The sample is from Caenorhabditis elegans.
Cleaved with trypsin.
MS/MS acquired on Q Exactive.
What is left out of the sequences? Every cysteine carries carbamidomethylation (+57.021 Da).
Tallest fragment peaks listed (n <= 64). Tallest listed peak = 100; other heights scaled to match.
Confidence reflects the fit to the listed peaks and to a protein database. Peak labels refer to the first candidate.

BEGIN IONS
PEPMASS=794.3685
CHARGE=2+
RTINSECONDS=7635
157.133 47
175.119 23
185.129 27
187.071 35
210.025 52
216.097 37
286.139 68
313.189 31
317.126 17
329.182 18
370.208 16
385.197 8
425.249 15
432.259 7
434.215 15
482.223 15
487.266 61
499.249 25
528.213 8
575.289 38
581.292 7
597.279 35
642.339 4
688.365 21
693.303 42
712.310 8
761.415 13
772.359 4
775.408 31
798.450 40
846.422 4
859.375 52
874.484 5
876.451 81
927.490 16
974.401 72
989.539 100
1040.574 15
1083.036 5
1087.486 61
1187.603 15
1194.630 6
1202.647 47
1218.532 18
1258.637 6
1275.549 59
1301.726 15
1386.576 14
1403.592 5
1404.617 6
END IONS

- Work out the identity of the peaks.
  157.133 -> a2 | 175.119 -> y1 | 185.129 -> b2 | 313.189 -> b3 | 317.126 -> internal-QGM | 370.208 -> b4 | 434.215 -> y3 | 597.279 -> y4 | 693.303 -> y11-H2O^2 | 712.310 -> y5 | 859.375 -> y6 | 974.401 -> y7 | 1087.486 -> y8 | 1218.532 -> y9 | 1275.549 -> y10 | 1386.576 -> y11-NH3 | 1403.592 -> y11

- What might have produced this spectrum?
  AIQGMLDFDYVCR
Confidence in the match: 99%
Probably mixed in: TNLAM[Oxidation]LEPTLPGWK, 2+, precursor 793.92. Ions: 216.097 -> b2 | 329.182 -> b3 | 487.266 -> y4 | 798.450 -> y7 | 927.490 -> y8 | 1040.574 -> y9 | 1187.603 -> y10